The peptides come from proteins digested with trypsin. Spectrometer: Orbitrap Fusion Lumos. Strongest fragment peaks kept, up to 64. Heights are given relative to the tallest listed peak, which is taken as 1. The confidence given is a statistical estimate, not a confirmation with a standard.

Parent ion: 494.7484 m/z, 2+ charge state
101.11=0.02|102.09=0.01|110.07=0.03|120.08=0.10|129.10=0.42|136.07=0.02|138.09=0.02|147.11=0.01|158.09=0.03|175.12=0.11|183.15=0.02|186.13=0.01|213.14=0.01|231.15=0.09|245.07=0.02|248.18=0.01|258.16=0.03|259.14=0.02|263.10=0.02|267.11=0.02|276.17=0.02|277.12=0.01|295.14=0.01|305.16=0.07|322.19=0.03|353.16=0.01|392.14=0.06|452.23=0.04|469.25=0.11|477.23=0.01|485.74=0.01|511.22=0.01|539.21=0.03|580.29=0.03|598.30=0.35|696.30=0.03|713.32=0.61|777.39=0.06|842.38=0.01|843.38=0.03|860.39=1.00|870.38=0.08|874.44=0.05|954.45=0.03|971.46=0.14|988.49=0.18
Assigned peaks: [(101.11, "a1"), (120.08, "immonium F"), (158.09, "y1-NH3"), (175.12, "y1"), (245.07, "internal-DE"), (248.18, "a2"), (258.16, "b2-H2O"), (259.14, "b2-NH3"), (263.10, "internal-FD"), (276.17, "b2"), (277.12, "internal-EF"), (295.14, "internal-FF"), (305.16, "y2-NH3"), (322.19, "y2"), (392.14, "internal-FDE"), (452.23, "y3-NH3"), (469.25, "y3"), (485.74, "p-H2O^2"), (539.21, "internal-FDEF"), (580.29, "y4-H2O"), (598.30, "y4"), (696.30, "y5-NH3"), (713.32, "y5"), (842.38, "y6-H2O"), (860.39, "y6"), (988.49, "p")]
Leading candidate: KFDEFFR
Probability: 99%
Modified residues: none; Molecular formula: C48H65N11O12; Calculated mass: 987.4814 Da; Error: +0.8 ppm; Matched intensity: 73%; Bond coverage: 6 of 6; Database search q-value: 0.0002; Observed mass: 987.482 Da; Residues the ladder does not order: none